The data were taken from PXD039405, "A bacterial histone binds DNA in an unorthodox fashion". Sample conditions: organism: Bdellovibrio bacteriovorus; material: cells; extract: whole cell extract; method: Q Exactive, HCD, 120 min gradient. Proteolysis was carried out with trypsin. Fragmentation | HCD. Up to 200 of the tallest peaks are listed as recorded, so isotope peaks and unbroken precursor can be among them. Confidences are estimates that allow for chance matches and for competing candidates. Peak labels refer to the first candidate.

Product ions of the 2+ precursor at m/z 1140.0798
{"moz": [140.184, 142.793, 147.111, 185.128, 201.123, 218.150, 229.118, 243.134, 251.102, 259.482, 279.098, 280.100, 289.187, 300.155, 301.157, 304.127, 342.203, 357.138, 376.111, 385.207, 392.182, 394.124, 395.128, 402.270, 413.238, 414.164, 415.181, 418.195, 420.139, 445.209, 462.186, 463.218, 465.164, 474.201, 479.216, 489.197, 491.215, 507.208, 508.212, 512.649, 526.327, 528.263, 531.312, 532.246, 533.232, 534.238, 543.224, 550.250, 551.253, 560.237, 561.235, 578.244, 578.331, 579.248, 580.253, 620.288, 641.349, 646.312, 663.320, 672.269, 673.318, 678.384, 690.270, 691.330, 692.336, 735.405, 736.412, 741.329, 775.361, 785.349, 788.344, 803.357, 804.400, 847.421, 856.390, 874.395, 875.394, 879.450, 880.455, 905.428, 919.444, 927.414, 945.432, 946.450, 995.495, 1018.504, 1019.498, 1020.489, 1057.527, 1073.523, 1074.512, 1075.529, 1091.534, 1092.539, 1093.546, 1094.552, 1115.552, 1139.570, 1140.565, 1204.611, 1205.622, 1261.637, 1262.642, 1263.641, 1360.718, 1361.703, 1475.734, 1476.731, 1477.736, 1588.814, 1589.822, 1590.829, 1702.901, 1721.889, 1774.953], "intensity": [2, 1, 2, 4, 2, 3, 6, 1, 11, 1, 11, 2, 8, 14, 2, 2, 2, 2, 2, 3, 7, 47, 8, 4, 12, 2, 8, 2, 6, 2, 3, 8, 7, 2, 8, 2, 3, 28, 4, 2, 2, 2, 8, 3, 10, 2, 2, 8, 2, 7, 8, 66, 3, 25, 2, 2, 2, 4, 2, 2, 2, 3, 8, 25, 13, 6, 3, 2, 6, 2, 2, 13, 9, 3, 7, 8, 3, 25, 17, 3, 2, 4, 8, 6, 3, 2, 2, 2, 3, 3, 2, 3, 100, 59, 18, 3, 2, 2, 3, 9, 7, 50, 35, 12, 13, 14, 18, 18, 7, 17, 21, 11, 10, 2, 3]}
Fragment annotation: 1091.534 y11; 578.244 b5; 1092.539 y11 isotope; 1261.637 y13; 394.124 b3; 1262.642 y13 isotope; 507.208 b4; 879.450 y9; 691.330 b6; 579.248 b5 isotope; 1589.822 y16 isotope; 1093.546 y11 2nd isotope; 1475.734 y15; 1476.731 y15 isotope; 880.455 y9 isotope; 1588.814 y16; 300.155 int(DLA); 692.336 b6 isotope; 1360.718 y14; 413.238 int(DLAI); 1263.641 y13 2nd isotope; 279.098 b2; 1590.829 y16 2nd isotope; 251.102 a2; 1204.611 y12; 804.400 b7; 289.187 y3; 395.128 b3 isotope; 531.312 y5; 463.218 int(YDLA); 479.216 a4; 550.250 a5; 560.237 b5-H2O; 1205.622 y12 isotope; 1477.736 y15 2nd isotope; 392.182 int(YDL); 735.405 y7; 229.118 int(DL); 185.128 int(LA); 402.270 y4; 508.212 b4 isotope; 1073.523 y11-H2O; 1057.527 b10-H2O; 1094.552 y11 3rd isotope; 678.384 y6; 1075.529 b10; 736.412 y7 isotope; 218.150 y2; 385.207 int(LDVG); 551.253 a5 isotope; 919.444 b8; 201.123 y2-NH3; 1074.512 y11-NH3; 414.164 int(PDGSG); 1018.504 b9; 280.100 b2 isotope; 673.318 b6-H2O; 580.253 b5 2nd isotope; 342.203 int(ILD); 489.197 b4-H2O; 301.157 int(DLA) isotope; 147.111 y1; 376.111 b3-H2O; 357.138 int(PDGS); 243.134 int(EL)
Rank 1: DYDLAILDVGLPDGSGFELAAK (confident)
Molecular formula: C103H159N23O35
Precursor mass error: +3.6 ppm
Matched intensity: 80%
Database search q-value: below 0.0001
Protein's organism: Bdellovibrio bacteriovorus
Precursor neutral mass: 2278.145 Da
Stretches of unproven order: D1-Y2, P12-D13, G14-S15